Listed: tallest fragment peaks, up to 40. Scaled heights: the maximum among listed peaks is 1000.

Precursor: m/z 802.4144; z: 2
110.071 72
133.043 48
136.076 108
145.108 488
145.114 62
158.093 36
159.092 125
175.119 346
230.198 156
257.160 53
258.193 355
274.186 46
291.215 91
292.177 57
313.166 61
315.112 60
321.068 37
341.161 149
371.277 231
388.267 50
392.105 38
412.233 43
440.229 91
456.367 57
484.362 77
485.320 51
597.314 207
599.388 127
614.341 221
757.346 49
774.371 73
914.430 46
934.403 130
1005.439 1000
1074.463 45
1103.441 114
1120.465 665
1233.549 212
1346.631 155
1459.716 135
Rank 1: [+144.1021]-ILLN[+0.9840]AC[+57.0215]C[+57.0215]PGWVR
Conf.: 99%
Elemental formula: C68[13C]3H114N19[15N]O18S2; Share of listed intensity explained: 87%; Bond coverage: 9 of 11; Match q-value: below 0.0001; Neutral mass: 1602.814 Da
Fragment ions: 1005.44: y8, 1120.47: y9, 145.11: cleaved tag, 258.19: b1, 175.12: y1, 371.28: b2, 614.34: y5, 1233.55: y10, 597.31: y5-17, 230.20: a1, 1346.63: y11, 341.16: PGW internal, 934.40: y7, 599.39: b4, 159.09: imm(W), 1103.44: y9-17, 440.23: PGWV internal, 484.36: b3, 774.37: y6, 315.11: C[+57.0215]PG internal, 456.37: a3, 257.16: y2-17, 757.35: y6-17, 133.04: imm(C(cam)), 274.19: y2, 392.11: AC[+57.0215]C[+57.0215] internal, 321.07: C[+57.0215]C[+57.0215] internal, 158.09: y1-17

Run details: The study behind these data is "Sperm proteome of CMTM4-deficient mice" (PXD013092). Sample species: Mus musculus. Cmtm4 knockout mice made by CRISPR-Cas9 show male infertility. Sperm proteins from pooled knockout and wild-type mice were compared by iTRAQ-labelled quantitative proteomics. The sample: material: sperm; itraq mix: Cmtm4 knockout and wild type. Proteins were subjected to digestion with trypsin. Instrument = Q Exactive.